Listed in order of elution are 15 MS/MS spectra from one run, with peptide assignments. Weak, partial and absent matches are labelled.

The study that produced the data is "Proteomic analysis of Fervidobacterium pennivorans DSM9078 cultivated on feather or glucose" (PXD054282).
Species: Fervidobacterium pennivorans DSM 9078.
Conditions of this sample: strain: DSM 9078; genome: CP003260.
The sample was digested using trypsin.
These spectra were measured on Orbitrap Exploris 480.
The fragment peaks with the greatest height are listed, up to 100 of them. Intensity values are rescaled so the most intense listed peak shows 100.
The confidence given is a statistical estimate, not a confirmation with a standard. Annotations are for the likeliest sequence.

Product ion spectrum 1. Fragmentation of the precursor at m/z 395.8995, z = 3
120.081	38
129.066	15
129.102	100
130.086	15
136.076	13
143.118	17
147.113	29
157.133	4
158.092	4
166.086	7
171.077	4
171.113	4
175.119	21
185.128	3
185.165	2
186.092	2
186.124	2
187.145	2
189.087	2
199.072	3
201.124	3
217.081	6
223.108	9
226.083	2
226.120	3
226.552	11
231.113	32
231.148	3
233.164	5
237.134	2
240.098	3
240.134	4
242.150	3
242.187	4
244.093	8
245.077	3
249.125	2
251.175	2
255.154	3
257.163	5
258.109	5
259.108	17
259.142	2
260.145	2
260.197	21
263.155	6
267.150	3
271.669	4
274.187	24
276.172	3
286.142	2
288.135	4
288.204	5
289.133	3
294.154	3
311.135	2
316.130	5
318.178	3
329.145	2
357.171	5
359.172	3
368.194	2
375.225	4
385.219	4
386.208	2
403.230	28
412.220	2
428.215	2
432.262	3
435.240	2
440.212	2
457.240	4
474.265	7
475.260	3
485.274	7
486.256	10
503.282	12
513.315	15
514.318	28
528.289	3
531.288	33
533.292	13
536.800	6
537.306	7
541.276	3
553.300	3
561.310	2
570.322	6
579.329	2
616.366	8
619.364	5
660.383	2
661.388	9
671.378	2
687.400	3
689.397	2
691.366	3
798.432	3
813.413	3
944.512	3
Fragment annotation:
147.113 → y1
260.197 → y2
375.225 → y3
503.282 → y4
616.366 → y5
687.400 → y6
944.512 → y8
536.800 → y9(2+)
242.187 → b2
570.322 → b5
129.102 → y1-H2O
130.086 → y1-NH3
485.274 → y4-H2O
486.256 → y4-NH3
798.432 → y7-NH3
528.289 → y9-NH3(2+)
553.300 → b5-NH3
537.306 → y9(2+) iso1
Possible identities:
1. IKEQALQN[Deamidated]IK (fairly high)
Neutral mass: 1184.677 Da

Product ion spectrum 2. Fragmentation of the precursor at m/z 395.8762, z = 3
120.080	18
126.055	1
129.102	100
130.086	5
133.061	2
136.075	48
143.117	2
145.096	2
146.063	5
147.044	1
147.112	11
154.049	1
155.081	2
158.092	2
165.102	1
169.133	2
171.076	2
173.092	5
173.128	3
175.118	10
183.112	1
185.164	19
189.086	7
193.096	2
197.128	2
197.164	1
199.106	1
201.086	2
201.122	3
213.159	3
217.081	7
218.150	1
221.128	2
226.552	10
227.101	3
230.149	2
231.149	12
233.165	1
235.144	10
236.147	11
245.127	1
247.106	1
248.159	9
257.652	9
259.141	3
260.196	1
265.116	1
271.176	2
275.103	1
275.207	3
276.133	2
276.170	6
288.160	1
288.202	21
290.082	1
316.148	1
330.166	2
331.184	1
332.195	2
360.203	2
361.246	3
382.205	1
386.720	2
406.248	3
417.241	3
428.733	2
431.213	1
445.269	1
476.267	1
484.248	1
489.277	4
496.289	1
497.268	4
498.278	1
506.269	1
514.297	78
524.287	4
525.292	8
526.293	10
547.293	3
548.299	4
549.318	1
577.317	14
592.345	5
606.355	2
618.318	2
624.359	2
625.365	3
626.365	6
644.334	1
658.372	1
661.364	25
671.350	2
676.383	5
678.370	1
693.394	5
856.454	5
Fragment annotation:
147.112 → y1
275.207 → y2
406.248 → y3
606.355 → y5
693.394 → y6
856.454 → y7
428.733 → y7(2+)
201.122 → b2
330.166 → b3
129.102 → y1-H2O
130.086 → y1-NH3
484.248 → y8-H2O(2+)
183.112 → b2-H2O
173.128 → a2
136.075 → Y immonium
Possible identities:
1. LSEYSSIMKK (medium)
Neutral mass: 1184.607 Da

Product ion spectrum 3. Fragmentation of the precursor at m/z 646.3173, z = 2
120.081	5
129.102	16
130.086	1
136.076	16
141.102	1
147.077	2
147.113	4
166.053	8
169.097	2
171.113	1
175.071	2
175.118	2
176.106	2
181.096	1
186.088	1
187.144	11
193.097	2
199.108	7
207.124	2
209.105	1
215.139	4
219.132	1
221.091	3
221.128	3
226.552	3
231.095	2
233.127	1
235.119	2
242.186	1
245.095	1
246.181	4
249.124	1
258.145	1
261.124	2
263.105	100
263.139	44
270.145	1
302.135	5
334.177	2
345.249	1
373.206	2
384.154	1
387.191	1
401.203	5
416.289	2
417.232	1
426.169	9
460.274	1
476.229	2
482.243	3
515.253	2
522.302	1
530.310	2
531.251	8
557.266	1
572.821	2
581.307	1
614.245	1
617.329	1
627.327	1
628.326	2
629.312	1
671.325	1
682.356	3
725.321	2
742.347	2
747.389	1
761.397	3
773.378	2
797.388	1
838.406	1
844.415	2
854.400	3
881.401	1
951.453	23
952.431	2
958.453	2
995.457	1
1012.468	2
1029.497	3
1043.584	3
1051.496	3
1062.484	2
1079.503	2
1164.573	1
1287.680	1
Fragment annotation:
263.139 → y2
334.177 → y3
175.071 → b2
773.378 → b7
387.191 → b7(2+)
844.415 → b8
958.453 → b9
1029.497 → b10
515.253 → b10(2+)
270.145 → b3-H2O
1012.468 → b10-NH3
147.077 → a2
120.081 → F immonium
Possible identities:
1. SSIKNDQANAPF (low)
Neutral mass: 1290.620 Da

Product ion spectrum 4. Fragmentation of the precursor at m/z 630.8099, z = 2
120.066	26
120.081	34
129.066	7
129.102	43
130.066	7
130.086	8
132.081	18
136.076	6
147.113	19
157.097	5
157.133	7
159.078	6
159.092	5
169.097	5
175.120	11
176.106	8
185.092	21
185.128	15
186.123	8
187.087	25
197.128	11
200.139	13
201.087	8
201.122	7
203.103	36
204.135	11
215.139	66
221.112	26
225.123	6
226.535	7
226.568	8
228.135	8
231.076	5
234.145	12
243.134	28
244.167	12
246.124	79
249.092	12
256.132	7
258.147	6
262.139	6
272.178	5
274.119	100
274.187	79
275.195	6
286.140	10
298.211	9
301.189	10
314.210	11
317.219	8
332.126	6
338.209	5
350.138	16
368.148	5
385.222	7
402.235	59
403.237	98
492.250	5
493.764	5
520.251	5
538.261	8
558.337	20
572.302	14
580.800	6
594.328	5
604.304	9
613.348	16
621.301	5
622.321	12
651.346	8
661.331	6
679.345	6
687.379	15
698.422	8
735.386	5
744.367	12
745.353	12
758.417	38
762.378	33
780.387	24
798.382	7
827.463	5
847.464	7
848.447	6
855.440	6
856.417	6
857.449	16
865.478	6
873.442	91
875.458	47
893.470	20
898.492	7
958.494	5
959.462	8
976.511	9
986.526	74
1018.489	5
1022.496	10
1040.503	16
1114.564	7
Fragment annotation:
120.066 → y1
221.112 → y2
368.148 → y3
1018.489 → y9
243.134 → b2
622.321 → b5
679.345 → b6
780.387 → b7
893.470 → b8
1040.503 → b9
203.103 → y2-H2O
350.138 → y3-H2O
621.301 → y6-H2O
225.123 → b2-H2O
338.209 → b3-H2O
604.304 → b5-H2O
661.331 → b6-H2O
762.378 → b7-H2O
875.458 → b8-H2O
976.511 → b9-CH4SO
1022.496 → b9-H2O
215.139 → a2
594.328 → a5
651.346 → a6
865.478 → a8
Possible identities:
1. EIIEHGTIM[Oxidation]TT (high)
Neutral mass: 1259.605 Da

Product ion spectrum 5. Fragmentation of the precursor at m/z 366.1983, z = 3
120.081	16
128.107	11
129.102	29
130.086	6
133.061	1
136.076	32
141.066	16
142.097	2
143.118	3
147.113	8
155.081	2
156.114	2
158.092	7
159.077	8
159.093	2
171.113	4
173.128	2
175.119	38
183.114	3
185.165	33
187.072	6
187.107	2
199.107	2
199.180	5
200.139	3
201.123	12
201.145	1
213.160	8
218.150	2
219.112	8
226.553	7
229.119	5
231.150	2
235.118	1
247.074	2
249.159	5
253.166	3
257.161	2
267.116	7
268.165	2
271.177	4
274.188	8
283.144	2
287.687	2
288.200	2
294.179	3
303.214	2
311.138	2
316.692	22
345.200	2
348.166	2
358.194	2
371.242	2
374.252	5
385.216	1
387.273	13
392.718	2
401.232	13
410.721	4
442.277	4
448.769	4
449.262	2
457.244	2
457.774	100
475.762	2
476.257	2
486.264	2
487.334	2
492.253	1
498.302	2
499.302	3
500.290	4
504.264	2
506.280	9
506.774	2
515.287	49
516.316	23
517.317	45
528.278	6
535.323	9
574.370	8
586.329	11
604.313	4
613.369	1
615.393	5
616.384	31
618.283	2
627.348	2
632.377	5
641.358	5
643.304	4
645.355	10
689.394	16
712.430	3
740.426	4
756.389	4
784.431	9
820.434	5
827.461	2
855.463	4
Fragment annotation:
175.119 → y1
303.214 → y2
374.252 → y3
487.334 → y4
574.370 → y5
287.687 → y5(2+)
689.394 → y6
345.200 → y6(2+)
820.434 → y7
410.721 → y7(2+)
492.253 → y8(2+)
158.092 → y1-NH3
249.159 → a2
136.076 → Y immonium
Possible identities:
1. LYMDSLAKR (high)
Neutral mass: 1095.573 Da

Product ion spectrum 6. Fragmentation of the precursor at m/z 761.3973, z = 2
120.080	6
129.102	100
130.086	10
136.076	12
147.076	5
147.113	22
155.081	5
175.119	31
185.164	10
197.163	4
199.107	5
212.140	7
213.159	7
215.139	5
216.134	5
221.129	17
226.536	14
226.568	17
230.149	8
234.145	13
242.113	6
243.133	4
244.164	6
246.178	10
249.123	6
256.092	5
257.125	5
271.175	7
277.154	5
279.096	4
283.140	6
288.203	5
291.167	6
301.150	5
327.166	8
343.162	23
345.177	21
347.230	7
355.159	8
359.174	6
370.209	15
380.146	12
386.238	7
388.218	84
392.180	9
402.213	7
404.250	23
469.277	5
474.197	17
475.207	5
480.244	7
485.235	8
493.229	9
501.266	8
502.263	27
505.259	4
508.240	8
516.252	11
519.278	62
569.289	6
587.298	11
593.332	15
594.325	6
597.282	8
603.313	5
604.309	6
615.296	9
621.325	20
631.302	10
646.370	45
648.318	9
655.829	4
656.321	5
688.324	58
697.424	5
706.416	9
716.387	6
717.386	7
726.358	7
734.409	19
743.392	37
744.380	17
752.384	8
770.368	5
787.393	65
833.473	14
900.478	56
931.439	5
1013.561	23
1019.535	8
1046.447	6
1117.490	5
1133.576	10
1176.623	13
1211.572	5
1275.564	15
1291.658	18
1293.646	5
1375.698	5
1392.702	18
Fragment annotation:
147.113 → y1
234.145 → y2
291.167 → y3
388.218 → y4
502.263 → y5
631.302 → y6
688.324 → y7
787.393 → y8
900.478 → y9
1013.561 → y10
1176.623 → y11
1291.658 → y12
1392.702 → y13
230.149 → b2
345.177 → b3
508.240 → b4
621.325 → b5
734.409 → b6
833.473 → b7
1019.535 → b9
1133.576 → b10
129.102 → y1-H2O
130.086 → y1-NH3
216.134 → y2-H2O
370.209 → y4-H2O
485.235 → y5-NH3
770.368 → y8-NH3
212.140 → b2-H2O
327.166 → b3-H2O
603.313 → b5-H2O
717.386 → b6-NH3
501.266 → b9-H2O(2+)
480.244 → a4
593.332 → a5
706.416 → a6
752.384 → parent-NH3(2+)
155.081 → int. PG
185.164 → int. IV-CO
213.159 → int. IV
242.113 → int. PGS
277.154 → int. YL
279.096 → int. DY
380.146 → int. TDY
392.180 → int. DYL
493.229 → int. TDYL
136.076 → Y immonium
Possible identities:
1. KTDYLIVGENPGSK with an M+1 precursor (fairly high)
Neutral mass: 1520.780 Da (M+1 peak)

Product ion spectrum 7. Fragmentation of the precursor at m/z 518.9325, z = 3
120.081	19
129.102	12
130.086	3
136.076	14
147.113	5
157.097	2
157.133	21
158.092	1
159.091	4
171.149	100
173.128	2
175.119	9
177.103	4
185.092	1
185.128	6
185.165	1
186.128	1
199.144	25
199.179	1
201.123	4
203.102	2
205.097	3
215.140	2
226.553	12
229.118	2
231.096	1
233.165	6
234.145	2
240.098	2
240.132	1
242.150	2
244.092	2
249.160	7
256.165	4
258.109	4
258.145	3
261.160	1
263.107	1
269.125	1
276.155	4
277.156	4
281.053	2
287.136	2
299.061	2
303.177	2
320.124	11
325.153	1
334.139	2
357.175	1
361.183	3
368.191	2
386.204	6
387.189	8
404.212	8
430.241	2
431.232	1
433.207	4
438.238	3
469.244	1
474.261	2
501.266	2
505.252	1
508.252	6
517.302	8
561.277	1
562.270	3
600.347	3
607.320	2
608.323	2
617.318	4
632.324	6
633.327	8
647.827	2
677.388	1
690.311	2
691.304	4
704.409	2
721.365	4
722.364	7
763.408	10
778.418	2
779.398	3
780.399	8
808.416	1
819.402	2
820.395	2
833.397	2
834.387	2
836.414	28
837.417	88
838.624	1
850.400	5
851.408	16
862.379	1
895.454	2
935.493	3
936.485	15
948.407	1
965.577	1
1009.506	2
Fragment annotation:
147.113 → y1
234.145 → y2
677.388 → y6
808.416 → y7
895.454 → y8
1009.506 → y9
505.252 → y9(2+)
647.827 → y12(2+)
721.365 → y13(2+)
261.160 → b2
129.102 → y1-H2O
130.086 → y1-NH3
233.165 → a2
120.081 → F immonium
Possible identities:
1. IFADVNSMKSDISK (fairly high)
Neutral mass: 1553.776 Da

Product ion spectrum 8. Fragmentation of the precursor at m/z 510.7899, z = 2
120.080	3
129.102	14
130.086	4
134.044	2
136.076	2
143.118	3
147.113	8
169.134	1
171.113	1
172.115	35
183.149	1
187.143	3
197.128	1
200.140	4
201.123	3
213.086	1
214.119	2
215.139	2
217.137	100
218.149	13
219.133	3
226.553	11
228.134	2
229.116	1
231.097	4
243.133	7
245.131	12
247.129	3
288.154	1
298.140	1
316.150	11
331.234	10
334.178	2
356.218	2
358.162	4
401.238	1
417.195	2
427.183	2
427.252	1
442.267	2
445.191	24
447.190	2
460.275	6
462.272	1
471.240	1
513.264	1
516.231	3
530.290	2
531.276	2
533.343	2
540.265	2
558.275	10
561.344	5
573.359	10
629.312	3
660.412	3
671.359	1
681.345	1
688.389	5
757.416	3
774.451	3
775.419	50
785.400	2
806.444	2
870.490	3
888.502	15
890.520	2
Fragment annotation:
134.044 → y1
247.129 → y2
462.272 → b4
561.344 → b5
660.412 → b6
774.451 → b7
229.116 → y2-H2O
757.416 → b7-NH3
533.343 → a5
136.076 → Y immonium
Possible identities:
1. KVYAVVNLD (medium)
Neutral mass: 1019.565 Da

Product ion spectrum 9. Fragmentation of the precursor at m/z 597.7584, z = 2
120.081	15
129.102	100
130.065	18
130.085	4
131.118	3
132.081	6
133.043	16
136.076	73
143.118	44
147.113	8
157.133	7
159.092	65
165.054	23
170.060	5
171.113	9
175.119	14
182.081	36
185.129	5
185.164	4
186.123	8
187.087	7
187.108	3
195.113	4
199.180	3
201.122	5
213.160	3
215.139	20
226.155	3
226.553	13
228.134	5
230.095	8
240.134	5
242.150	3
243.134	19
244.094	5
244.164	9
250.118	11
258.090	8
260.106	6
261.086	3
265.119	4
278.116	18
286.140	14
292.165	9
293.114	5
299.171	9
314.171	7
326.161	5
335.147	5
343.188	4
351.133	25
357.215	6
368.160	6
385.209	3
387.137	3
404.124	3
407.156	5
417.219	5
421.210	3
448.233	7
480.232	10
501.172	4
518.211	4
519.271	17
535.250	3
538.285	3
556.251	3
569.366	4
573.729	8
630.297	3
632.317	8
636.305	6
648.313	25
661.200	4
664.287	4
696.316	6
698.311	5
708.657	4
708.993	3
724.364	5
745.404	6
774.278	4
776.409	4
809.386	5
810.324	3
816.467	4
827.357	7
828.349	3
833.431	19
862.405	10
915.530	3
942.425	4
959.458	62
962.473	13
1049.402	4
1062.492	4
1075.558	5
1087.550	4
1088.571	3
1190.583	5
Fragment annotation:
182.081 → y1
368.160 → y2
292.165 → b2
421.210 → b3
535.250 → b4
698.311 → b5
827.357 → b6
810.324 → b6-NH3
136.076 → Y immonium
159.092 → W immonium
Possible identities:
1. YKENYEWY (medium)
Neutral mass: 1193.502 Da

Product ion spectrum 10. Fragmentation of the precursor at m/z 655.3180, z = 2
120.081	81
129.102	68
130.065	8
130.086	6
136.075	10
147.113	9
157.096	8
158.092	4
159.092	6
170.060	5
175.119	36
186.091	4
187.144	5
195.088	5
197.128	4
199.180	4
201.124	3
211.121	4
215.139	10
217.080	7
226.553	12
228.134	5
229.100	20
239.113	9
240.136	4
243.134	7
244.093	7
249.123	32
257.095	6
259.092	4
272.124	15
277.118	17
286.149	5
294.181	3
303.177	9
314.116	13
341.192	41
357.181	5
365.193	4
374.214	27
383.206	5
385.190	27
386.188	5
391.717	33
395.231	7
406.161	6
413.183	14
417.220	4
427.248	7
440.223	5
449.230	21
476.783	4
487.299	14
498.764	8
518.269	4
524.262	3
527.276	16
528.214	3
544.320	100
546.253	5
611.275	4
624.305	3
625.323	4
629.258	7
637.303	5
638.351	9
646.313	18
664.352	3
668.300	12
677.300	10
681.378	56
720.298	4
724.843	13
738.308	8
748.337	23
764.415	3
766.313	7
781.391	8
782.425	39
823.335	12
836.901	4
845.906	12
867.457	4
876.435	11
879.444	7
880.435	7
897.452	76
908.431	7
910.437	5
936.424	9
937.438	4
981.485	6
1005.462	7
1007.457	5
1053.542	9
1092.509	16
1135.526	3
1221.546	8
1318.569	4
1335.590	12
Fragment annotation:
175.119 → y1
303.177 → y2
374.214 → y3
487.299 → y4
544.320 → y5
681.378 → y6
341.192 → y6(2+)
782.425 → y7
391.717 → y7(2+)
897.452 → y8
449.230 → y8(2+)
498.764 → y9(2+)
1053.542 → y10
527.276 → y10(2+)
257.095 → b2
314.116 → b3
413.183 → b4
528.214 → b5
629.258 → b6
766.313 → b7
823.335 → b8
936.424 → b9
1007.457 → b10
1135.526 → b11
158.092 → y1-NH3
286.149 → y2-NH3
664.352 → y6-NH3
764.415 → y7-H2O
383.206 → y7-NH3(2+)
879.444 → y8-H2O
440.223 → y8-H2O(2+)
518.269 → y10-H2O(2+)
229.100 → a2
385.190 → a4
908.431 → a9
646.313 → parent-H2O(2+)
129.102 → int. GV-CO
157.096 → int. GV
195.088 → int. HG
217.080 → int. DT
239.113 → int. TH
272.124 → int. GVD
Possible identities:
1. C[Pyro-carbamidomethyl]IGVDTHGLAQR (medium)
Neutral mass: 1308.621 Da

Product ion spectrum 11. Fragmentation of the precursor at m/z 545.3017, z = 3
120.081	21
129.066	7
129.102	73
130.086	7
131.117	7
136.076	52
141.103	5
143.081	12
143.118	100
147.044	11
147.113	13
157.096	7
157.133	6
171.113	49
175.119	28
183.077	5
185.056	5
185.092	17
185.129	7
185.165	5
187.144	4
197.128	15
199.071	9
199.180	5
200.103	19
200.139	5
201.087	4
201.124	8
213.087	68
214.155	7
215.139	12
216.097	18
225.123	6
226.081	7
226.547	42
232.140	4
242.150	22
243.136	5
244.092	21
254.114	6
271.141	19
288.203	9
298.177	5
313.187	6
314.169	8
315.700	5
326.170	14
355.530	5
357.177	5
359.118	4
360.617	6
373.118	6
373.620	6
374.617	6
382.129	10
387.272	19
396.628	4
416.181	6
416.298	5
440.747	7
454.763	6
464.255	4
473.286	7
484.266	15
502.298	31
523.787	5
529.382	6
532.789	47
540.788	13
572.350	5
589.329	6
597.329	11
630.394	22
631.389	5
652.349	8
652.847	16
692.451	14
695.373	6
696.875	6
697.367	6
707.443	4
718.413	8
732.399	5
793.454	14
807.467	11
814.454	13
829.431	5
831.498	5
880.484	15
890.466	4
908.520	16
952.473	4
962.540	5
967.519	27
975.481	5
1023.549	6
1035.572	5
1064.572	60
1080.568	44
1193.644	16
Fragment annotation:
147.113 → y1
416.298 → y3
529.382 → y4
692.451 → y5
807.467 → y6
908.520 → y7
454.763 → y7(2+)
1023.549 → y8
1080.568 → y9
540.788 → y9(2+)
1193.644 → y10
597.329 → y10(2+)
696.875 → y12(2+)
732.399 → y13(2+)
171.113 → b2
242.150 → b3
313.187 → b4
129.102 → y1-H2O
130.086 → y1-NH3
200.139 → y3-NH3(2+)
652.349 → y11-H2O(2+)
652.847 → y11-NH3(2+)
143.118 → a2
214.155 → a3
271.141 → int. AAQ
136.076 → Y immonium
Possible identities:
1. GLAAQIGDTDYLLRK (high)
Neutral mass: 1632.883 Da

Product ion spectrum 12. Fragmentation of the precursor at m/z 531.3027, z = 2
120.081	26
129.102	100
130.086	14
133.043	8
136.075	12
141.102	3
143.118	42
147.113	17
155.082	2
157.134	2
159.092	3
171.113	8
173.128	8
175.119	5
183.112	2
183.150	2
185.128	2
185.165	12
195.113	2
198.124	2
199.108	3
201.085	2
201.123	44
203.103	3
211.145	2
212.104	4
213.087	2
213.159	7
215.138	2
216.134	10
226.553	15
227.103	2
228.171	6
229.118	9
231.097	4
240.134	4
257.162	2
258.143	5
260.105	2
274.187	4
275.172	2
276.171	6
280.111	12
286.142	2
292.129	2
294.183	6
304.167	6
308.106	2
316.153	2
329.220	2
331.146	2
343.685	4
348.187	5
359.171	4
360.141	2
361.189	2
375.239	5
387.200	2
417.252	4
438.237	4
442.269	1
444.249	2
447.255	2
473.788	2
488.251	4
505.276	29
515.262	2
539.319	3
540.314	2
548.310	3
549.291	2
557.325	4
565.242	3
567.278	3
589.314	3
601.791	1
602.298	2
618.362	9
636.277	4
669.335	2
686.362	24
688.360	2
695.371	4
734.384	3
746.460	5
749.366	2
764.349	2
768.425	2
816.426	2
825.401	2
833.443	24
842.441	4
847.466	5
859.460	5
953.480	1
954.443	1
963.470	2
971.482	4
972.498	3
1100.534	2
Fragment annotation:
147.113 → y1
294.183 → y2
505.276 → y4
618.362 → y5
746.460 → y6
417.252 → y7(2+)
473.788 → y8(2+)
229.118 → b2
316.153 → b3
444.249 → b4
557.325 → b5
768.425 → b7
129.102 → y1-H2O
130.086 → y1-NH3
276.171 → y2-H2O
488.251 → y4-NH3
539.319 → b5-H2O
201.123 → a2
329.220 → int. LSK
359.171 → int. PNF
120.081 → F immonium
Possible identities:
1. DLSKIPNFK (high)
Neutral mass: 1060.591 Da

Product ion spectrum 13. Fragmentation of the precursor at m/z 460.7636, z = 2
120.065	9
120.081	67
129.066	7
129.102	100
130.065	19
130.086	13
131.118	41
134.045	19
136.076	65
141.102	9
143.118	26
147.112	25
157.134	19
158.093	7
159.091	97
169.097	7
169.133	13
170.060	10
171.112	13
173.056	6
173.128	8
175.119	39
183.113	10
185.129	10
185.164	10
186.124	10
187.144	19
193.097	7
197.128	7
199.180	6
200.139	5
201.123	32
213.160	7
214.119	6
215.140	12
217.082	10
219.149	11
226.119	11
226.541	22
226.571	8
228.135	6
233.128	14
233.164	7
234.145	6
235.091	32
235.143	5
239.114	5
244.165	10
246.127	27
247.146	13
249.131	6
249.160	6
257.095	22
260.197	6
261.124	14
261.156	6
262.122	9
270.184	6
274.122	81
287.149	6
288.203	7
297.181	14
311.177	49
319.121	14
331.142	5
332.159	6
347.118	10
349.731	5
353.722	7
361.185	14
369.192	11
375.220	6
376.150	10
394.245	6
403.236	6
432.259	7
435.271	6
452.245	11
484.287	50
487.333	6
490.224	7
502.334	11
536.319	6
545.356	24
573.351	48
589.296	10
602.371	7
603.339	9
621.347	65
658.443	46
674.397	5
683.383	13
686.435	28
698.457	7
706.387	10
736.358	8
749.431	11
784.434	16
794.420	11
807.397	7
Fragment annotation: none made
Possible identities: unknown
Neutral mass: 919.513 Da

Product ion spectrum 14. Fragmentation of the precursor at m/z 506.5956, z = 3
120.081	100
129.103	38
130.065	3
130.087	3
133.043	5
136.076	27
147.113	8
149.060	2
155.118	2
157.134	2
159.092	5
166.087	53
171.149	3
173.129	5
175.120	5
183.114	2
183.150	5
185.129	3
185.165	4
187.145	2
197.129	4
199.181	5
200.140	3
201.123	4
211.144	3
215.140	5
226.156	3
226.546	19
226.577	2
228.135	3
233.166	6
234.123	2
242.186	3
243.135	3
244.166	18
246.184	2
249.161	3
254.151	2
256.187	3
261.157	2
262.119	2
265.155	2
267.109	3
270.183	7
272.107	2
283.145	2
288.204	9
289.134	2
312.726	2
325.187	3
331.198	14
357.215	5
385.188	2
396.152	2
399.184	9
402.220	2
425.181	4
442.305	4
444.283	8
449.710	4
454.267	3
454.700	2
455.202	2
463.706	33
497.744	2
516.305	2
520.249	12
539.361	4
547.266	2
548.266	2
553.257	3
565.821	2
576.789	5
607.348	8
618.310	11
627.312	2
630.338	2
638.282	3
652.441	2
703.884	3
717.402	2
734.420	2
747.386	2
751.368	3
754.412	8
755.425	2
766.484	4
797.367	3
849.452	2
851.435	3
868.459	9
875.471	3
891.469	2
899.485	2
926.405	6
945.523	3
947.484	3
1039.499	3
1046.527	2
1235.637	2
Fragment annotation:
166.087 → y1
265.155 → y2
289.134 → b2
402.220 → b3
797.367 → b6
399.184 → b6(2+)
926.405 → b7
463.706 → b7(2+)
1039.499 → b8
520.249 → b8(2+)
576.789 → b9(2+)
627.312 → b10(2+)
272.107 → b2-NH3
385.188 → b3-NH3
454.700 → b7-H2O(2+)
618.310 → b10-H2O(2+)
133.043 → a1
173.129 → int. TV-CO
183.114 → int. TV-H2O
187.145 → int. LT-CO
197.129 → int. LT-H2O
201.123 → int. TV
215.140 → int. LT
242.186 → int. KL
243.135 → int. LE
267.109 → int. EH
396.152 → int. EEH
120.081 → F immonium
Possible identities:
1. C[Carbamidomethyl]KLEEHEILTVF (high)
Neutral mass: 1516.765 Da

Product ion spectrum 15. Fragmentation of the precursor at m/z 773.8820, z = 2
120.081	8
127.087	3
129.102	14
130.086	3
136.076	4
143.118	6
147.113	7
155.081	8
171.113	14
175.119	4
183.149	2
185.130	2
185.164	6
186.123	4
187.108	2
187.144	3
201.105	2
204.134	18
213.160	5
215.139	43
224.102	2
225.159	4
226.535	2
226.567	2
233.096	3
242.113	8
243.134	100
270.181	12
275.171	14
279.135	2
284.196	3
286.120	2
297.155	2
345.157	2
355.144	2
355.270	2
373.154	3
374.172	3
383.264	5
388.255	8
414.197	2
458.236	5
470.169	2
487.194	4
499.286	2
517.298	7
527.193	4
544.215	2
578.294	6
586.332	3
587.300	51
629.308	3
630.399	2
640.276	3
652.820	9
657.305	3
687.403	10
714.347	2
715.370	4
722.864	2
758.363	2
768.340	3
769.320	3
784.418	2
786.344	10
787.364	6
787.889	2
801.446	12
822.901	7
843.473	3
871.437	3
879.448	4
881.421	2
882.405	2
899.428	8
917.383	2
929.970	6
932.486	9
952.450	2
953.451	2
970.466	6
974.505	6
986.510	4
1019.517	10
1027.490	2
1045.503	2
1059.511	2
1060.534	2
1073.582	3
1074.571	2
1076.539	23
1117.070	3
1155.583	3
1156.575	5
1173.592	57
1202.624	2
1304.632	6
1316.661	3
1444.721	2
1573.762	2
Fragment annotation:
147.113 → y1
204.134 → y2
275.171 → y3
388.255 → y4
517.298 → y5
687.403 → y7
801.446 → y8
932.486 → y9
1019.517 → y10
1076.539 → y11
1173.592 → y12
587.300 → y12(2+)
1304.632 → y13
652.820 → y13(2+)
243.134 → b2
374.172 → b3
917.383 → b9
129.102 → y1-H2O
130.086 → y1-NH3
186.123 → y2-H2O
187.108 → y2-NH3
499.286 → y5-H2O
784.418 → y8-NH3
458.236 → y9-NH3(2+)
1059.511 → y11-NH3
1155.583 → y12-H2O
1156.575 → y12-NH3
578.294 → y12-H2O(2+)
215.139 → a2
127.087 → int. PG-CO
143.118 → int. GL-CO
155.081 → int. PG
171.113 → int. GL
185.130 → int. LA
224.102 → int. PGS-H2O
242.113 → int. PGS
286.120 → int. MPG
373.154 → int. MPGS
414.197 → int. NGLE
487.194 → int. PGSMN
544.215 → int. PGSMNG
Possible identities:
1. IEMPGSMNGLELAGK (high)
Neutral mass: 1545.749 Da